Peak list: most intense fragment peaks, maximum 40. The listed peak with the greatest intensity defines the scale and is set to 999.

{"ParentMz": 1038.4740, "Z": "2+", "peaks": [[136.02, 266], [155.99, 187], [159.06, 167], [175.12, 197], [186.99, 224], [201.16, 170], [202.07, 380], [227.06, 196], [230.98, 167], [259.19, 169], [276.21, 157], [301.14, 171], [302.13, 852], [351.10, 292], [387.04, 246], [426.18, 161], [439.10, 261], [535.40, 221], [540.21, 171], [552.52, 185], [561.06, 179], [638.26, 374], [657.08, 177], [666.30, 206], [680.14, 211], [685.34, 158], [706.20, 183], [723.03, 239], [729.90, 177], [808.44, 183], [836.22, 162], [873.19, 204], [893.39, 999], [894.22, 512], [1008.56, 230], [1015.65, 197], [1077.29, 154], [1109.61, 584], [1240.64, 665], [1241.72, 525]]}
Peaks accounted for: y1 at 175.12, y2 at 276.21, y3 at 439.10, y4 at 552.52, y5 at 666.30, y8 at 893.39, y9 at 1008.56, y10 at 1109.61, y11 at 1240.64, b2 at 186.99, b3 at 302.13, y2-NH3 at 259.19, y4-NH3 at 535.40, a2 at 159.06, a8 at 808.44, b8 or y7 at 836.22, imm Y at 136.02, y8 M+1 at 894.22, y11 M+1 at 1241.72
Top hit: ADDINSGYMTDGGLNLYTR
Assignment confidence: 99%
PTMs: none
Molecular formula: C87H134N24O33S
Calculated monoisotopic mass: 2074.9266 Da
Precursor error: +3.3 ppm
Explained intensity: 61%
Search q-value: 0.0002
From protein: Neuron navigator 3 (Nav3, A0A8I6ANV3)
Position in protein: 834-852
Protein's organism: Rattus norvegicus
Residues the ladder does not order: A1-D2, I4-Y8, G12-L14

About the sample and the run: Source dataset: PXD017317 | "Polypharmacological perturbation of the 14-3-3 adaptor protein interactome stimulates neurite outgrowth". Derived from Rattus norvegicus. Sample conditions: material: cortical neuron lysate; time: 7 days in vitro; extract: GST-14-3-3 epsilon pull-down. The enzyme used for digestion was trypsin. Note that the instrument was Orbitrap Fusion. Fragment tolerance: 0.5 m/z.